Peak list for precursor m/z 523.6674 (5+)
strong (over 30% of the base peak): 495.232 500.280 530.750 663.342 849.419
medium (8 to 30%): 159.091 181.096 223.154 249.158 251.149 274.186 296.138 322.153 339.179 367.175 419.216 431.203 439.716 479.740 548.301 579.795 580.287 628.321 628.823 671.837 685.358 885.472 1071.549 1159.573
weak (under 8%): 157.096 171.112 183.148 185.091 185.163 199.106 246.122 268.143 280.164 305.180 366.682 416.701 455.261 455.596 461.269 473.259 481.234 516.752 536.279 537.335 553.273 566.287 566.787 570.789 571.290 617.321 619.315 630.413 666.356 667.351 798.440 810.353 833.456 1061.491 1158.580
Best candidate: HIVMHNEQAVISPSWSIHSGVGTK
Est. probability: 50%
Runners-up: HLVMHNEQAVISPSWSIHSGVGTK (confidence 50%)
Leucine and isoleucine cannot be told apart here.
Neutral mass: 2613.301 Da
Marked peaks, taking the likeliest candidate: 530.750 b(9)++; 495.232 b(8)++; 628.823 y(12)++ M+1; 628.321 y(12)++; 580.287 b(10)++; 885.472 y(9); 159.091 immonium W; 431.203 b(7)++; 685.358 y(7); 548.301 y(6); 671.837 y(13)++; 579.795 y(11)++; 419.216 y(12)+++; 251.149 b(2); 1071.549 y(10); 223.154 a(2); 1158.580 y(11); 536.279 y(10)++; 305.180 y(3); 185.091 int(SP); 619.315 y(12)-H2O++; 798.440 y(8); 461.269 y(5); 171.112 int(AV); 157.096 int(GV); 571.290 y(11)-H2O++ M+1; 667.351 y(7)-H2O; 366.682 b(6)++; 570.789 y(11)-H2O++

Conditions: Cleavage enzyme: trypsin. The spectra come from Orbitrap Fusion Lumos, and fragmentation was by HCD.